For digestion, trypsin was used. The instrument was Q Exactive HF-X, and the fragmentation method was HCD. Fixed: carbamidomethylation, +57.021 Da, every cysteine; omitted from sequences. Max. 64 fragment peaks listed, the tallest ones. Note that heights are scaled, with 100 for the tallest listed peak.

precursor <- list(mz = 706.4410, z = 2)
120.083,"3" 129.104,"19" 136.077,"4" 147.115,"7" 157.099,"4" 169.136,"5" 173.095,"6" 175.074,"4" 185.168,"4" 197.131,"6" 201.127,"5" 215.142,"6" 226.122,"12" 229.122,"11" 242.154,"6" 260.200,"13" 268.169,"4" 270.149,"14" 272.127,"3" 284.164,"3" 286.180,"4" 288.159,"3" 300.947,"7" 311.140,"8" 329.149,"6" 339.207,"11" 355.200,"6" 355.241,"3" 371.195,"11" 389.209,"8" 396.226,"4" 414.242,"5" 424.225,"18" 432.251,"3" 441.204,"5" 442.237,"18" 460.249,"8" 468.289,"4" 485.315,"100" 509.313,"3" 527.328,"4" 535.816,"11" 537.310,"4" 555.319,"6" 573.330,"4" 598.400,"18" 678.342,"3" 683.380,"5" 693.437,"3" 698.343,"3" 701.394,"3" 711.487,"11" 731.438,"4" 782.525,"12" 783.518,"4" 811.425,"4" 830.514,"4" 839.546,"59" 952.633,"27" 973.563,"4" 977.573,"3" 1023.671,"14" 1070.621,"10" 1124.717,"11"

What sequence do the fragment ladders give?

With a charge of 2+, the precursor at m/z 706.4410 amounts to 1410.867 Da as a neutral molecule.

y-ion series, C-terminus onward, starting at 19.018 (water plus a proton):
y1 147.115: +128.097 = K
y2 260.200: +113.085 = L/I
y4 485.315: +225.115 = a gap, perhaps P + Q
y5 598.400: +113.085 = L/I
y6 711.487: +113.087 = L/I
y7 782.525: +71.038 = A
y8 839.546: +57.021 = G
y9 952.633: +113.087 = L/I
y10 1023.671: +71.038 = A
y11 1124.717: +101.046 = T
Mass difference, last y ion to MH+: 287.16 = a gap, perhaps M + R

b-ion ladder, read starting at the N-terminus, from a single proton (1.007):
b2 175.074: +174.067 = maybe S + S
b3 288.159: +113.085 = L/I
b4 389.209: +101.050 = T
b5 460.249: +71.040 = A
b6 573.330: +113.081 = L/I
b(n) 701.394: +128.064 = a gap, perhaps Q, or A + G

These steps get as far as <174.067>LTALGALL<225.115>LK, leaving the gaps open. Leu and Ile weigh the same, so both are written L.

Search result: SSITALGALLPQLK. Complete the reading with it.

The gap of 174.067 is SS, calculated 174.064.
The gap of 225.115 is PQ, calculated 225.111.
The peptide's calculated mass is 1410.845 Da.

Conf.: confident, 99%
Annotated peaks:
- 147.115: y1
- 260.200: y2
- 485.315: y4
- 598.400: y5
- 711.487: y6
- 782.525: y7
- 839.546: y8
- 952.633: y9
- 1023.671: y10
- 1124.717: y11
- 175.074: b2
- 288.159: b3
- 389.209: b4
- 460.249: b5
- 573.330: b6
- 701.394: b8
- 129.104: y1-H2O
- 468.289: y4-NH3
- 270.149: b3-H2O
- 371.195: b4-H2O
- 442.237: b5-H2O
- 555.319: b6-H2O
- 683.380: b8-H2O
- 432.251: a5
- 173.095: TA internal
- 197.131: IT-H2O internal
- 201.127: SI internal
- 215.142: IT internal
- 226.122: PQ internal
- 242.154: QL internal
- 268.169: ITA-H2O internal
- 286.180: ITA internal
- 339.207: LPQ internal
- 355.241: LGAL internal